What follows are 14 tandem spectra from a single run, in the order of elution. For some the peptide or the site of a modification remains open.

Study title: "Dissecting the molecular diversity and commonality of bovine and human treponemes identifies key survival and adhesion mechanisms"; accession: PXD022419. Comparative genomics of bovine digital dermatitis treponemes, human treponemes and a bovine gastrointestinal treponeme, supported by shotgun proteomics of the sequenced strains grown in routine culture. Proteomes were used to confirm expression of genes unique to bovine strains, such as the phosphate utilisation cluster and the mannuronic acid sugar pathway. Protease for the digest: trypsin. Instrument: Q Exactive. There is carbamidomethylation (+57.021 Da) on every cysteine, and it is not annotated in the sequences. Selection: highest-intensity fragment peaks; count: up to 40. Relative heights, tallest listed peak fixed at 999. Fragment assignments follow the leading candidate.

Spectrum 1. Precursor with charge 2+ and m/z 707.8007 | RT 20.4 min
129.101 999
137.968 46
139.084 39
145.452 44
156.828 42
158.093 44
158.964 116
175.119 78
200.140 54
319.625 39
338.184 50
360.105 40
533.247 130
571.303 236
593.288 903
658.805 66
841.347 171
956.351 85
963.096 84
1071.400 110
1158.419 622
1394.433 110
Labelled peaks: y1 at 175.119 | y2 at 338.184 | y6 at 841.347 | y8 at 1071.400 | y9 at 1158.419 | y1-NH3 at 158.093 | int DDE at 360.105
Suggested sequence: GAKSDDENMEYR
Certainty: highly likely, 90%

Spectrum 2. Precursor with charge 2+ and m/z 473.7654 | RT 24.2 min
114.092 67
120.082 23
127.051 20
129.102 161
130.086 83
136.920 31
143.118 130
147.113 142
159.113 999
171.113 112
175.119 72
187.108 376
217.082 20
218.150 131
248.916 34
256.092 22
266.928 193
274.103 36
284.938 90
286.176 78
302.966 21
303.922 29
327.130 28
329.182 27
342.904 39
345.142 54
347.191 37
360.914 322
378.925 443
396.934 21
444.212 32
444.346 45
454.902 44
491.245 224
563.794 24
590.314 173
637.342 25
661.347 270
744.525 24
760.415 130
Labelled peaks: y1 at 147.113 | y2 at 218.150 | y3 at 347.191 | y5 at 491.245 | y6 at 590.314 | y7 at 661.347 | y8 at 760.415 | b2 at 187.108 | b3 at 286.176 | y1-H2O at 129.102 | y1-NH3 at 130.086 | y3-H2O at 329.182 | a2 at 159.113 | int VA-CO at 143.118 | int VA at 171.113 | int SE at 217.082 | int GSE-H2O at 256.092 | int GSE at 274.103 | int GSEA at 345.142
Suggested sequence: SVVAVGSEAK
Certainty: almost certain, 99%

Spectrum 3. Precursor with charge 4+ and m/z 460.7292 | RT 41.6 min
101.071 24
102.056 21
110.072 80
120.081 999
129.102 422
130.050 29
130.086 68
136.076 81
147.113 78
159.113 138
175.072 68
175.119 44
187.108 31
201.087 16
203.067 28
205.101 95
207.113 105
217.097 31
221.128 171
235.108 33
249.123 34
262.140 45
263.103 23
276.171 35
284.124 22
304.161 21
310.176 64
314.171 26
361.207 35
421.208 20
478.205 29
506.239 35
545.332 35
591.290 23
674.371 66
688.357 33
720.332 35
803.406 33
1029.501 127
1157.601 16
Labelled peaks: y1 at 147.113 | y2 at 310.176 | y6 at 803.406 | y8 at 1029.501 | y9 at 1157.601 | b2 at 263.103 | y1-H2O at 129.102 | y1-NH3 at 130.086 | y3-H2O at 421.208 | a2 at 235.108 | int SV-CO at 159.113 | int DS-CO at 175.072 | int SV at 187.108 | int DS at 203.067 | int FK at 276.171 | int PEHN at 478.205 | int PEHNL at 591.290 | int PEHNLE at 720.332 | E immonium at 102.056 | H immonium at 110.072 | F immonium at 120.081 | Y immonium at 136.076
Suggested sequence: FDSVSFKPEHNLEYK
Certainty: highly likely, 90%

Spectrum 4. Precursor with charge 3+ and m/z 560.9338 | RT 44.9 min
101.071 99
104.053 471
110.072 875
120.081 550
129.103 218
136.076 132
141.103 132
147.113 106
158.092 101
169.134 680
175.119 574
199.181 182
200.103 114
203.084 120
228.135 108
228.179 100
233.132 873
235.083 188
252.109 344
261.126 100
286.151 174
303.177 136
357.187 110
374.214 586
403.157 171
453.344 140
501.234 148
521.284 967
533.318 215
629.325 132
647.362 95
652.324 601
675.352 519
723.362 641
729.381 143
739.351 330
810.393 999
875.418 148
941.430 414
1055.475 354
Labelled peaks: y1 at 175.119 | y2 at 303.177 | y4 at 521.284 | y5 at 652.324 | y6 at 723.362 | y7 at 810.393 | y8 at 941.430 | y9 at 1055.475 | b2 at 261.126 | b3 at 374.214 | b6 at 739.351 | y1-NH3 at 158.092 | y2-NH3 at 286.151 | y3-NH3 at 357.187 | a2 at 233.132 | int AQ at 200.103 | int AM at 203.084 | int IN at 228.135 | int NH at 252.109 | Q immonium at 101.071 | M immonium at 104.053 | H immonium at 110.072 | F immonium at 120.081
Suggested sequence: M(ox)IINHNMSAMFAQR selected as M+1
Certainty: highly likely, 90%

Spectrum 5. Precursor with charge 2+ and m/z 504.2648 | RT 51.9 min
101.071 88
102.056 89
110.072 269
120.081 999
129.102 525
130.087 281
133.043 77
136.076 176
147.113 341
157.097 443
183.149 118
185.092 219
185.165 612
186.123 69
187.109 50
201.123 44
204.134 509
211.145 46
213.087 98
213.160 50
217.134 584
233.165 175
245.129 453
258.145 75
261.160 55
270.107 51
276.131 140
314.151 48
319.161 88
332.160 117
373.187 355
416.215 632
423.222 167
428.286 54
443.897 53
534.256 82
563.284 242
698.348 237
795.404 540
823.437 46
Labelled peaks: y1 at 147.113 | y2 at 204.134 | y3 at 319.161 | y4 at 416.215 | y5 at 563.284 | y7 at 823.437 | b2 at 185.092 | b3 at 332.160 | y1-H2O at 129.102 | y1-NH3 at 130.087 | y2-H2O at 186.123 | y2-NH3 at 187.109 | b3-H2O at 314.151 | a2 at 157.097 | int PD at 213.087 | int PF-CO at 217.134 | int FI-CO at 233.165 | int PF at 245.129 | int FI at 261.160 | int PDG at 270.107 | F immonium at 120.081
Suggested sequence: SPFIFPDGK
Certainty: almost certain, 99%

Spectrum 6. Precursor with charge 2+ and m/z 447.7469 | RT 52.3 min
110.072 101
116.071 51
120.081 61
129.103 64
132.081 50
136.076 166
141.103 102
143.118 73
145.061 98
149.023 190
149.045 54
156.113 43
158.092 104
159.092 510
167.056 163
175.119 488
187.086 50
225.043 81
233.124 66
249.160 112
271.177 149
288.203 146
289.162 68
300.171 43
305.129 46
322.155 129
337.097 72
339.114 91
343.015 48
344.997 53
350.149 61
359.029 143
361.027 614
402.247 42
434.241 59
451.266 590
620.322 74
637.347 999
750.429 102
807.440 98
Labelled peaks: y1 at 175.119 | y2 at 288.203 | y3 at 451.266 | y4 at 637.347 | y5 at 750.429 | b2 at 145.061 | y1-NH3 at 158.092 | y2-NH3 at 271.177 | y3-NH3 at 434.241 | y4-NH3 at 620.322 | int LW at 300.171 | int WY-CO at 322.155 | int WY at 350.149 | Y immonium at 136.076 | W immonium at 159.092
Suggested sequence: SGLWYIR
Certainty: almost certain, 99%

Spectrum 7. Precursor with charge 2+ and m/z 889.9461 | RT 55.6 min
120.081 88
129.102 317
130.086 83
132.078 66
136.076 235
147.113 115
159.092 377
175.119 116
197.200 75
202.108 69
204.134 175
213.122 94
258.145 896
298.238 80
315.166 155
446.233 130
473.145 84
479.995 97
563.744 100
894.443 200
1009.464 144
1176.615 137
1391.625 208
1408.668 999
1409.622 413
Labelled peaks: y1 at 147.113 | y2 at 204.134 | y4 at 446.233 | y7 at 894.443 | y8 at 1009.464 | y12 at 1408.668 | b3 at 258.145 | y1-H2O at 129.102 | y1-NH3 at 130.086 | y3-NH3 at 315.166 | y12-NH3 at 1391.625 | Y immonium at 136.076 | W immonium at 159.092
Suggested sequence: SGLLGGWVDRYENQGK
Certainty: highly likely, 90%

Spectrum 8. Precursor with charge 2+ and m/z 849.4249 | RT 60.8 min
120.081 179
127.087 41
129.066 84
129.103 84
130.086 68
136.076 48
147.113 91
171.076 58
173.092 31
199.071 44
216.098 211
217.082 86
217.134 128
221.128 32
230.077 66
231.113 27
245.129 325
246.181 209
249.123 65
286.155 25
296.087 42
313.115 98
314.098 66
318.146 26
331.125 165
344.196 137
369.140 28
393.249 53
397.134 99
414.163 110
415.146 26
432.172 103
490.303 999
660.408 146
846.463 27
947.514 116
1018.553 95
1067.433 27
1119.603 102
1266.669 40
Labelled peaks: y1 at 147.113 | y2 at 246.181 | y3 at 393.249 | y4 at 490.303 | y6 at 660.408 | y8 at 846.463 | y9 at 947.514 | y10 at 1018.553 | y11 at 1119.603 | y12 at 1266.669 | b2 at 216.098 | b3 at 331.125 | b4 at 432.172 | y1-H2O at 129.103 | y1-NH3 at 130.086 | b2-NH3 at 199.071 | b3-H2O at 313.115 | b3-NH3 at 314.098 | b4-H2O at 414.163 | b4-NH3 at 415.146 | int TA at 173.092 | int DT at 217.082 | int PF-CO at 217.134 | int TF-CO at 221.128 | int ND at 230.077 | int TF-H2O at 231.113 | int PF at 245.129 | int TF at 249.123 | int PFV at 344.196 | F immonium at 120.081
Suggested sequence: TNDTFTATADGLPFVK
Certainty: almost certain, 99%

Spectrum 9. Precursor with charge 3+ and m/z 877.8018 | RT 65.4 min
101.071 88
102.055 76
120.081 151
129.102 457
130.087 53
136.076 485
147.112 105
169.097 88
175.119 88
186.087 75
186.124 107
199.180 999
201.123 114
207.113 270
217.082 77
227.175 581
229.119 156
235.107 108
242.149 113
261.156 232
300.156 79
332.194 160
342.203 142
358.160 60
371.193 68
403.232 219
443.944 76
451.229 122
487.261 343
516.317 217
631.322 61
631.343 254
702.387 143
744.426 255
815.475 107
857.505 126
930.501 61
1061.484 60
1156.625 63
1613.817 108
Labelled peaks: y1 at 147.112 | y2 at 261.156 | y3 at 332.194 | y4 at 403.232 | y5 at 516.317 | y6 at 631.343 | y7 at 744.426 | y8 at 857.505 | y11 at 1156.625 | b2 at 227.175 | y1-H2O at 129.102 | y1-NH3 at 130.087 | a2 at 199.180 | int GQ at 186.087 | int GK at 186.124 | int LS at 201.123 | int SE at 217.082 | int ID at 229.119 | int QI at 242.149 | int DLA at 300.156 | int LID at 342.203 | int IDE at 358.160 | int DLAA at 371.193 | Q immonium at 101.071 | E immonium at 102.055 | F immonium at 120.081
Suggested sequence: ILIDEEGKTFLSENGQIIDLAANK
Certainty: highly likely, 90%

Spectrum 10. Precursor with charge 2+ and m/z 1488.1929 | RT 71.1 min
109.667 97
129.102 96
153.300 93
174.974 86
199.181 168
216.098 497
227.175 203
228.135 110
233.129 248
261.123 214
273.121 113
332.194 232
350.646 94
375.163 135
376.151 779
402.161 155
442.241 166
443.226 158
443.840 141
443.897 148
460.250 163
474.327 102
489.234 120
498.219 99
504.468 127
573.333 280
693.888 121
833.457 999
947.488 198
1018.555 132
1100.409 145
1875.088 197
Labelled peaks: y3 at 332.194 | y4 at 460.250 | y5 at 573.333 | y7 at 833.457 | y8 at 947.488 | b2 at 227.175 | y1-H2O at 129.102 | y4-H2O at 442.241 | y4-NH3 at 443.226 | a2 at 199.181 | int NTG at 273.121 | int NPY at 375.163 | int PYD at 376.151 | int NTGE at 402.161 | int PYDI at 489.234
Suggested sequence: IINTGEPYDICFTCSWANPYIQNAK
Certainty: highly likely, 90%

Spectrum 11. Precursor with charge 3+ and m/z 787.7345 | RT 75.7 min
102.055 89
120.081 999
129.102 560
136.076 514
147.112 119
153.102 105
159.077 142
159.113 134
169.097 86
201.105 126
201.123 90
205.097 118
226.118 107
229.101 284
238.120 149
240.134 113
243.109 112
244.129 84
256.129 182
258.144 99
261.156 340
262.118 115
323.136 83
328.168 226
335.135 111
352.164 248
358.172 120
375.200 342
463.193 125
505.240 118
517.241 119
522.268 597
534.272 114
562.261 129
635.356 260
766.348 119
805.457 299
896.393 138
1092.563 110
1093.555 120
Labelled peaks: y1 at 147.112 | y2 at 261.156 | y3 at 375.200 | y4 at 522.268 | y5 at 635.356 | y7 at 805.457 | y10 at 1092.563 | b3 at 335.135 | b4 at 463.193 | b5 at 562.261 | b7 at 766.348 | y1-H2O at 129.102 | y2-NH3 at 244.129 | y3-NH3 at 358.172 | y4-NH3 at 505.240 | b8-NH3 at 896.393 | int TG at 159.077 | int VT at 201.123 | int FG at 205.097 | int VTG-H2O at 240.134 | int NQ at 243.109 | int VTG at 258.144 | int FN at 262.118 | int FGF at 352.164 | E immonium at 102.055 | F immonium at 120.081 | Y immonium at 136.076
Suggested sequence: YGNQVFGFVTGVGTEGLIFNNK
Certainty: almost certain, 99%

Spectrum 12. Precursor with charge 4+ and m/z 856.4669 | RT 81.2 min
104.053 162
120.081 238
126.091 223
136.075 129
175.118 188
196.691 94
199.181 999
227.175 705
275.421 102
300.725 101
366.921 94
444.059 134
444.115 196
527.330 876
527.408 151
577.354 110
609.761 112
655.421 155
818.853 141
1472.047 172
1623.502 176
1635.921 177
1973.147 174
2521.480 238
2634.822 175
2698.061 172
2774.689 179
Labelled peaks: y1 at 175.118 | y5 at 527.330 | y6 at 655.421 | y11^2+ at 577.354 | b2 at 227.175 | a2 at 199.181 | M immonium at 104.053 | F immonium at 120.081
Suggested sequence: IILFIDELHTLVGAGASEGSMDASNLLKPALAR
Certainty: less likely, 30%
Close rivals: IILFIDELHTIVGAGASEGSMDASNLLKPALAR (less likely, 30%)
I/L variants: identical fragment masses.

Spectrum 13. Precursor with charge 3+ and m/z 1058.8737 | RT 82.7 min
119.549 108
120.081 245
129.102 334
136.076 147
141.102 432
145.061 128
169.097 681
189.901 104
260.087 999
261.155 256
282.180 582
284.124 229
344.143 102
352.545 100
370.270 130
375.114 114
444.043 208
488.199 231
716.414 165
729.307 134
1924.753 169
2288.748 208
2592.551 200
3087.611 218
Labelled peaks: y2 at 261.155 | y28 at 3087.611 | b2 at 145.061 | b3 at 260.087 | b5 at 488.199 | y1-H2O at 129.102 | int PAI at 282.180 | int DPA at 284.124 | int DLD at 344.143 | F immonium at 120.081
Suggested sequence: SGDLDPAIIGFIM(ox)NEEKISADQVNNILNK
Certainty: about even, 60%

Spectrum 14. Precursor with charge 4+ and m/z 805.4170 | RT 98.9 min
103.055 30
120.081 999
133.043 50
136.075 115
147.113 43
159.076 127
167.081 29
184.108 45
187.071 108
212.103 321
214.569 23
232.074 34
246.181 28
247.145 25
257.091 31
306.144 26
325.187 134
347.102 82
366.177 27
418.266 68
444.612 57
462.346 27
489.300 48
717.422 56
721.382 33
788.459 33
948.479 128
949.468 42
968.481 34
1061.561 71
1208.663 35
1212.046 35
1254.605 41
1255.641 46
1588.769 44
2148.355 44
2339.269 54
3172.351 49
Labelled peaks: y1 at 147.113 | y2 at 246.181 | y4 at 418.266 | y5 at 489.300 | y7 at 717.422 | y8 at 788.459 | y9 at 948.479 | y10 at 1061.561 | b2 at 187.071 | a2 at 159.076 | a3 at 306.144 | int PN-CO at 184.108 | int PN at 212.103 | int CA at 232.074 | int FV at 247.145 | int PNL at 325.187 | int CAD at 347.102 | int LHD at 366.177 | F immonium at 120.081 | C(cam) immonium at 133.043 | Y immonium at 136.075
Suggested sequence: DAFGEALIELHDLYPNLFVLCADLATAVK
Certainty: highly likely, 90%